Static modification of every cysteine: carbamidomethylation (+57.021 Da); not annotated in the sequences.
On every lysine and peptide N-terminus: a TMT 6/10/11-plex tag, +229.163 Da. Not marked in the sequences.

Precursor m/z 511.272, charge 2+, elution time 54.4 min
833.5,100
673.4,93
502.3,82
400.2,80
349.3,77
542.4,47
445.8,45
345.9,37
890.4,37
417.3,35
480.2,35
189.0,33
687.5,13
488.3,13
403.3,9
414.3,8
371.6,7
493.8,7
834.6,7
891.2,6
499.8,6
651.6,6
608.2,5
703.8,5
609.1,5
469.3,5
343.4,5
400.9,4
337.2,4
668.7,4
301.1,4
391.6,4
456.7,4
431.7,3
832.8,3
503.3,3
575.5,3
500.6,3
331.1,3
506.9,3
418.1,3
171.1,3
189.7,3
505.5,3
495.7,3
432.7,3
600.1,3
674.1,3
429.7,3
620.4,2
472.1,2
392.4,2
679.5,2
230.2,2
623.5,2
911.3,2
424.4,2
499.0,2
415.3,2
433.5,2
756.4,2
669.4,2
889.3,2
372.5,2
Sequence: LAQMCGL
Confidence: 0.99
Mods: only the fixed ones
Formula: C40[13C]4H77N10[15N]O12S2
Bond coverage: 6 of 6
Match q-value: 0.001
Labelled peaks:
m/z 833.5: b5
m/z 673.4: b4
m/z 502.3: p-H2O^2
m/z 349.3: y3
m/z 542.4: b3
m/z 890.4: b6
m/z 480.2: y4
m/z 189.0: y2
m/z 414.3: b2
m/z 834.6: b5 13C
m/z 891.2: b6 13C
m/z 608.2: y5
m/z 343.4: b1
m/z 171.1: y2-H2O
m/z 415.3: b2 13C

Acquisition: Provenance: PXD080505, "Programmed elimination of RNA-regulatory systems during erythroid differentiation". Species in the dataset: Homo sapiens and Mus musculus. Sample conditions: material: sorted blood reticulocytes; method: TMT multiplexed, SPS-MS3 with FAIMS; fraction: BPRP fraction 09. Enzyme used for proteolysis: trypsin. Fragmentation technique: CID. Expect fragment mass errors of up to 0.5 m/z.